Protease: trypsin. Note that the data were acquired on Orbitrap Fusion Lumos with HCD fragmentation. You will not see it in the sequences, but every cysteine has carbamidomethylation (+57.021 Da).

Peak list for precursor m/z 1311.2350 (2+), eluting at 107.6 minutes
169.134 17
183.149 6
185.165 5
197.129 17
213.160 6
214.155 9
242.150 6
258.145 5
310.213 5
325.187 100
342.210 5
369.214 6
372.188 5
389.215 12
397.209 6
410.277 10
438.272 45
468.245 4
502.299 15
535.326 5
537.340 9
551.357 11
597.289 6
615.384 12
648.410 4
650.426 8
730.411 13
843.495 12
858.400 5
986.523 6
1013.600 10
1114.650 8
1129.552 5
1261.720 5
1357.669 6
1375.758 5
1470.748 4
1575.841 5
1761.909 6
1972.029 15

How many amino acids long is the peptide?
24 residues.

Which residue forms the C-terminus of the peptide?
Lysine (K).

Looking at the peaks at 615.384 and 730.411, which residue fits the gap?
Gap 115.027: aspartate (D), residue mass 115.027.

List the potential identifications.
IVPVQLPIGEAENFTGIIDILNQK - 99%

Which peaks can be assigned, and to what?
325.187 -> int. PVQ, 438.272 -> int. PVQL, 502.299 -> y4, 1972.029 -> y18, 730.411 -> y6, 389.215 -> y3, 615.384 -> y5, 843.495 -> y7, 1013.600 -> y9, 537.340 -> b5, 650.426 -> b6, 1114.650 -> y10, 1761.909 -> y16, 397.209 -> int. PIGE, 597.289 -> int. PIGEAE, 213.160 -> b2, 986.523 -> y18++, 1375.758 -> y12, 535.326 -> int. PVQLP, 185.165 -> a2, 372.188 -> y3-NH3, 1261.720 -> y11, 310.213 -> b3, 258.145 -> y2-NH3, 1575.841 -> y14, 468.245 -> int. PIGEA, 648.410 -> int. PVQLPI

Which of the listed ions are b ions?
b2, b3, b5 and b6.

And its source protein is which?
Elongation factor G (Moth_1142, Q2RJD3), residues 158 to 181 (other genes whose proteins hold it: 1).

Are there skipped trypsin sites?
Zero missed sites.